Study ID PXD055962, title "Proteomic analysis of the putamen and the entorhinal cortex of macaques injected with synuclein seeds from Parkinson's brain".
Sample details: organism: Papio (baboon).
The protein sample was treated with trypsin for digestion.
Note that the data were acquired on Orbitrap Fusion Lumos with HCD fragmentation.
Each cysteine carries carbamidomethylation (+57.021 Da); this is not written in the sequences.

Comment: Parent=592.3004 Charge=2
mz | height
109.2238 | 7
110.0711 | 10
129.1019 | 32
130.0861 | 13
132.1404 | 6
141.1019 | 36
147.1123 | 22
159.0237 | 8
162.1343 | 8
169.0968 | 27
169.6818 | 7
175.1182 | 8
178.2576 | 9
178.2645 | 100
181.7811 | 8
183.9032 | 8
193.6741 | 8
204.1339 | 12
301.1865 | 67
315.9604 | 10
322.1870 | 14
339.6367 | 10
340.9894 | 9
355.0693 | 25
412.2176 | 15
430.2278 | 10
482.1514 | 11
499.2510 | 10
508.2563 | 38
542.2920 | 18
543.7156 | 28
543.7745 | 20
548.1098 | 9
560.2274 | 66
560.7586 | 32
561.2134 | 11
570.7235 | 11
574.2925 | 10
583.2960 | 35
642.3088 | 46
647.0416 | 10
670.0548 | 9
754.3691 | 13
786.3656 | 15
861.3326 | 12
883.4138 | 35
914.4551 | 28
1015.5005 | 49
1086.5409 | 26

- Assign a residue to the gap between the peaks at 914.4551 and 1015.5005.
  The distance between the peaks is 101.0454, which fits the residue mass of threonine (T), 101.0477.

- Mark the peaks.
  y1	147.1123
y2	204.1339
y3	301.1865
y4	430.2278
y6	642.3088
y9	914.4551
y10	1015.5005
y10 2+	508.2563
y11	1086.5409
y11 2+	543.7745
b2	169.0968
b6	542.2920
b8	754.3691
b9	883.4138
y1-H2O	129.1019
y1-NH3	130.0861
y4-H2O	412.2176
y10-H2O 2+	499.2510
a2	141.1019
p-H2O 2+	583.2960

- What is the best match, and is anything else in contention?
  PATGSKPDEPGK (confidence 99%)

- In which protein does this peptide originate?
  Neuromodulin (GAP43, A0A8I5N5I7, Papio anubis), residues 127 to 138.